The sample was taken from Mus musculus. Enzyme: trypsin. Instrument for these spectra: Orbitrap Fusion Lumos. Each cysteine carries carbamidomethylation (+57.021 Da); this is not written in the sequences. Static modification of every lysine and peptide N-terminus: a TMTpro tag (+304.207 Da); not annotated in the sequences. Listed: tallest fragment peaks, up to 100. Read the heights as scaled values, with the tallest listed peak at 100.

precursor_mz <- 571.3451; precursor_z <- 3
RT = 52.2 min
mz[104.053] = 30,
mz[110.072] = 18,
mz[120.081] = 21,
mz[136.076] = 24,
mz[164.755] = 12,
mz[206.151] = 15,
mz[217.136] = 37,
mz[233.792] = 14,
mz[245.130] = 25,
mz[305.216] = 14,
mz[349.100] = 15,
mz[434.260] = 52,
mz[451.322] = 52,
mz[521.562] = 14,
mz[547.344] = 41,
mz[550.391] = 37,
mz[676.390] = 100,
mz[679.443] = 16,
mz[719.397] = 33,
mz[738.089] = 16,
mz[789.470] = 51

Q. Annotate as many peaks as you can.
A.
* 451.322 = y1 +K
* 550.391 = y2 +V
* 679.443 = y3 +E
* 434.260 = b1 +E
* 547.344 = b2 +L
* 676.390 = b3 +E
* 789.470 = b4 +L
* 217.136 = int. PF-CO
* 245.130 = int. PF
* 120.081 = imm. F
* 305.216 = tag ion

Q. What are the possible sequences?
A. ELELPFEVK, probability 0.99

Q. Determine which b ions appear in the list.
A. b1, b2, b3 and b4.

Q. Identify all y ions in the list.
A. y1, y2 and y3.

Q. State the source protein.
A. Vacuolar protein sorting 13D (Vps13d, B1ART2), residues 49 to 57.